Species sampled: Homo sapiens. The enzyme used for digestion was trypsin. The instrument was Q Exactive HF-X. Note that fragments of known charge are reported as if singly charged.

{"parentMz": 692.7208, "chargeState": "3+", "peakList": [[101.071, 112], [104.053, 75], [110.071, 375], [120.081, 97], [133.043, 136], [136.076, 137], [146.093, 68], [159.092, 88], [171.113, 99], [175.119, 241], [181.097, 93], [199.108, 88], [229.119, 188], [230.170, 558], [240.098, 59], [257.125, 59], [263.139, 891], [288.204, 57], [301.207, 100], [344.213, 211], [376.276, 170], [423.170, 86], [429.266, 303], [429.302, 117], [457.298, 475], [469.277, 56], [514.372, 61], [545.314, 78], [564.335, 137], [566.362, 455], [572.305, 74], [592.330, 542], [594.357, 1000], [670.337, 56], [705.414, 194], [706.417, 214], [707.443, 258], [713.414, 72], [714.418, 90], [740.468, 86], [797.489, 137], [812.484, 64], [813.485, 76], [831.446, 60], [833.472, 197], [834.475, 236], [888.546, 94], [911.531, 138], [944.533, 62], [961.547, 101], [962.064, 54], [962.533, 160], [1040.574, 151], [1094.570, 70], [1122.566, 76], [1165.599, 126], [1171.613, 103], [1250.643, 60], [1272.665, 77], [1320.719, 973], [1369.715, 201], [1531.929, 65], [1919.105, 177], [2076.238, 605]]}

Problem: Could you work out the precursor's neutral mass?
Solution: Neutral mass = 3 × (m/z − 1.00728) = 2075.141 Da.

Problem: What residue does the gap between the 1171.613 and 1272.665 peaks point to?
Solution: The distance between the peaks is 101.052, which fits the residue mass of threonine (T), 101.048.

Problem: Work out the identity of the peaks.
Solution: y1 +R (175.119); y2 +L (288.204); y4 +LI (514.372); y6 +PE (740.468); y7 +G (797.489); y8 +N (911.531); y9 +E (1040.574); y10 +M (1171.613); y11 +T (1272.665); y12 +P (1369.715); b1 +[TMT6plex]-N (344.213); b2 +L (457.298); b3 +H (594.357); b4 +I (707.443); a2 (429.302); a3 (566.362); imm M (104.053); imm H (110.071); whole tag (230.170)

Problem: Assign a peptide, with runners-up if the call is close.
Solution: [TMT6plex]-NLHIPTMENGPELILR, very strong